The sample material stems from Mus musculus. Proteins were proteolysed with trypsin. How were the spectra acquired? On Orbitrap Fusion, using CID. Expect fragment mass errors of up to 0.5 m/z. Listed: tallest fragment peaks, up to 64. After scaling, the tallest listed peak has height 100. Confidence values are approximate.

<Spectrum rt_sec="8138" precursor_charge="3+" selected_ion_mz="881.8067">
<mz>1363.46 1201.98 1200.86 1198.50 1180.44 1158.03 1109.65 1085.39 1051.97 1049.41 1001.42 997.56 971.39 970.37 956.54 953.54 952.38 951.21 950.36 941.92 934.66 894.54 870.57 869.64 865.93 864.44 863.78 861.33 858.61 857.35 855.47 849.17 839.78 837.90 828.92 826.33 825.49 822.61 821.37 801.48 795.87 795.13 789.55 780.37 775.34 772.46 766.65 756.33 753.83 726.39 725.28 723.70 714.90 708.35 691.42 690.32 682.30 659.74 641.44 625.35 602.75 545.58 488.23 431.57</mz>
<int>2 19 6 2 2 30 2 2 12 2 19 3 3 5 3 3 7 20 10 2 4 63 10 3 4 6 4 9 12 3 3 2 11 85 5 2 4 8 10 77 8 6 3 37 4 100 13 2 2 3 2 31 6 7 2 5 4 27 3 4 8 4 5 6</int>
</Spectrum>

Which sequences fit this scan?
EISPDTTLLDLQNNDISELRK[TMT6plex], confident, 99%

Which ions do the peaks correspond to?
b6-H2O 625.35, y9²⁺ 659.74, y10²⁺ 723.70, b7-H2O 726.39, y18³⁺ 772.46, y11²⁺ 780.37, y19³⁺ 801.48, y12²⁺ 837.90, b8 857.35, y5 861.33, y14²⁺ 950.36, y6-H2O 956.54, b9 970.37, b9+i 971.39, y15²⁺ 1001.42, y16²⁺ 1051.97, b10 1085.39, y18²⁺ 1158.03, b11 1198.50

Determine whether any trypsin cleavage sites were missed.
Cleavage was missed after R20, for a total of 1.